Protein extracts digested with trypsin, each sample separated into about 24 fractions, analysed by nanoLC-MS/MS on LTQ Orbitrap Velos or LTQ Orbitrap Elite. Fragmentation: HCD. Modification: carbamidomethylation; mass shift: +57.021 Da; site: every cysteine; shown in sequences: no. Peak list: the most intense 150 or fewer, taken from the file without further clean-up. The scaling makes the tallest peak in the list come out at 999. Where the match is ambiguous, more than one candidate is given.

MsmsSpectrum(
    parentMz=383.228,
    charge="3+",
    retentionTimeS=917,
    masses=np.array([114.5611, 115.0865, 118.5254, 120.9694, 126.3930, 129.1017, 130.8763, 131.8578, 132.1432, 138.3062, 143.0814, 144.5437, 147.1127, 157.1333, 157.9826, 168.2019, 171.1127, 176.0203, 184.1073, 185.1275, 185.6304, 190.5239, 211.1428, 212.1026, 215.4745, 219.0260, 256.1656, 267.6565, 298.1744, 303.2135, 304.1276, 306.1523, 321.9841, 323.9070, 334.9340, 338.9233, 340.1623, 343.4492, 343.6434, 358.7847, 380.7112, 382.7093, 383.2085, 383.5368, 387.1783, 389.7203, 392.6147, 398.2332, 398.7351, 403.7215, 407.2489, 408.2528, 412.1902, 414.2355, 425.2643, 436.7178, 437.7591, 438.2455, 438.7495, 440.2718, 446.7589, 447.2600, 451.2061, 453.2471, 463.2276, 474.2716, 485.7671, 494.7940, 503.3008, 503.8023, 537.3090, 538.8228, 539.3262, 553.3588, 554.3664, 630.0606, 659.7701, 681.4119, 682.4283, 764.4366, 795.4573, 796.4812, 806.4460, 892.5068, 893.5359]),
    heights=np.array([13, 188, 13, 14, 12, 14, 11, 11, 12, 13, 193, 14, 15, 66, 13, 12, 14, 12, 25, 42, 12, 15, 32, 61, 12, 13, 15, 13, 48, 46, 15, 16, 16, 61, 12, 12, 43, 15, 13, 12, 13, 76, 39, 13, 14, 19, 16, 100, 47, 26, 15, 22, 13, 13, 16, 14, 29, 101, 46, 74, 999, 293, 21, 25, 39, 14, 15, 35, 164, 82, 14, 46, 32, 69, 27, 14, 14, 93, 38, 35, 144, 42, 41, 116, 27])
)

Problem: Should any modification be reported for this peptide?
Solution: No, none to report.

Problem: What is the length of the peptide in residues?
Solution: Number of residues: 10.

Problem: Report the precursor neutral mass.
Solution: The value is 1146.662 Da, the product of (m/z − 1.00728) and 3.

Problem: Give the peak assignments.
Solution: 115.0865 a2, 129.1017 y1-H2O, 143.0814 b2, 147.1127 y1, 157.1333 int AL-CO, 184.1073 int PN-CO, 185.1275 int AL, 211.1428 int LP, 212.1026 int PN, 256.1656 b3, 298.1744 y7+++, 303.2135 y2, 340.1623 int PNQ, 389.7203 y6-NH3++, 398.2332 y6++, 398.7351 y6++ iso1, 407.2489 int LHR, 438.2455 y7-NH3++, 438.7495 y7-NH3++ iso1, 440.2718 y3, 446.7589 y7++, 447.2600 y7++ iso1, 453.2471 int LPNQ, 503.3008 y8++, 503.8023 y8++ iso1, 538.8228 y9++, 539.3262 y9++ iso1, 553.3588 y4, 554.3664 y4 iso1, 681.4119 y5, 795.4573 y6, 892.5068 y7

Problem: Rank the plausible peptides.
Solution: AALPNQLHRK
Est. probability: 0.99
Competing matches: nothing close